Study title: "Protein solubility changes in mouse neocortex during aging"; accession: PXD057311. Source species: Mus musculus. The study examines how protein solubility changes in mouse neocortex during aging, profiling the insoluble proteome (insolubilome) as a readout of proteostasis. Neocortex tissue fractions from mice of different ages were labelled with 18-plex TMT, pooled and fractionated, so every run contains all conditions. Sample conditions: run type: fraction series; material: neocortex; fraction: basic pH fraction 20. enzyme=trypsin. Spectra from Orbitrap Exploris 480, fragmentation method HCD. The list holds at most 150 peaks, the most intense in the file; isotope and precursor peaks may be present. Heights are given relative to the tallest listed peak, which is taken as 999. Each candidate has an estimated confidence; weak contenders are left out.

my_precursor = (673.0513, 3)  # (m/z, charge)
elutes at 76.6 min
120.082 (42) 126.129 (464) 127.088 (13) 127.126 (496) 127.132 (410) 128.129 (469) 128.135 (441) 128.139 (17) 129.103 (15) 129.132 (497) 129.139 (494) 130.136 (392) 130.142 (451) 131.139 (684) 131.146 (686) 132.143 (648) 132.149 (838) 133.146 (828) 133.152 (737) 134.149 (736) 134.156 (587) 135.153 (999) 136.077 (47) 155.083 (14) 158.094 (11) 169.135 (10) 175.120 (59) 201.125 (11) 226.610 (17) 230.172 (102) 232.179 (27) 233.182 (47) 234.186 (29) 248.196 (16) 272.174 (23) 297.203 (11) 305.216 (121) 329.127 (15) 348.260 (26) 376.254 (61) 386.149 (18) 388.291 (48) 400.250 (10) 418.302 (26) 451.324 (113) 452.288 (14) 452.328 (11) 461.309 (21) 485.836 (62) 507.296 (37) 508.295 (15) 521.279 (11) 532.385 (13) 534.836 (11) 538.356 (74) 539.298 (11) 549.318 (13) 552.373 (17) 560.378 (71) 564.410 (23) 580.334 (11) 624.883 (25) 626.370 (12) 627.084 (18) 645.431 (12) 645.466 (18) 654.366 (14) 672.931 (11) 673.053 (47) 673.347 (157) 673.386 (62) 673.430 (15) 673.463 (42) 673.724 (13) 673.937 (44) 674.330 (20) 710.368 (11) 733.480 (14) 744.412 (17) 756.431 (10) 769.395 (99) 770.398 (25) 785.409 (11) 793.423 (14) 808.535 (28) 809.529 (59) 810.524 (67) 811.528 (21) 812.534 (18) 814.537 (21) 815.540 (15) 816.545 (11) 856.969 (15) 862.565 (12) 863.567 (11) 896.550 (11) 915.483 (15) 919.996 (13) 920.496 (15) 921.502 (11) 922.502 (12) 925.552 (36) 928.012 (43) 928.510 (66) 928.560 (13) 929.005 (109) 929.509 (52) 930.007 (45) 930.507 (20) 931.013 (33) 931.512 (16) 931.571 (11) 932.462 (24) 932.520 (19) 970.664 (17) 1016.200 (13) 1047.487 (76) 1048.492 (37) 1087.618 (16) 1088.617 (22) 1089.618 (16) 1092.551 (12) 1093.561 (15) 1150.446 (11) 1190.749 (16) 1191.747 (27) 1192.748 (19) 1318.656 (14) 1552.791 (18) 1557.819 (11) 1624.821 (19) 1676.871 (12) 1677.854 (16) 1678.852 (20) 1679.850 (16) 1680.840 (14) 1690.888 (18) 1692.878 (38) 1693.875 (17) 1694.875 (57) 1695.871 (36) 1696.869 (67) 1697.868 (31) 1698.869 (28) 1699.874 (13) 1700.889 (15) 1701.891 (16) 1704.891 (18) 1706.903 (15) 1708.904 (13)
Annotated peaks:
451.324,y1 +K(tmtpro)
538.356,y2 +S
970.664,y3 +K(tmtpro)
485.836,y3++
624.883,y5++ +YD
376.254,b1 +(tmtpro)-A
507.296,b2 +M
654.366,b3 +F
769.395,b4 +D
932.462,b5 +Y
1047.487,b6 +D
534.836,y4-NH3++
348.260,a1
626.370,a3
673.053,parent+++
120.082,imm F
136.077,imm Y
305.216,cleaved tag
126.129,tag reporter
127.126,tag reporter
127.132,tag reporter
128.129,tag reporter
128.135,tag reporter
128.139,tag reporter
129.132,tag reporter
129.139,tag reporter
130.136,tag reporter
130.142,tag reporter
131.139,tag reporter
131.146,tag reporter
132.143,tag reporter
132.149,tag reporter
133.146,tag reporter
133.152,tag reporter
134.149,tag reporter
134.156,tag reporter
135.153,tag reporter
452.328,y1 isotope
508.295,b2 isotope
673.386,parent+++ isotope
673.724,parent+++ 2nd isotope
770.398,b4 isotope
1048.492,b6 isotope
Best candidate: (tmtpro)-AMFDYDK(tmtpro)SK(tmtpro) (prob. 0.99)
Modifications: a TMTpro tag on the N-terminus, a TMTpro tag on K7 and a TMTpro tag on K9; Residues the ladder does not order: none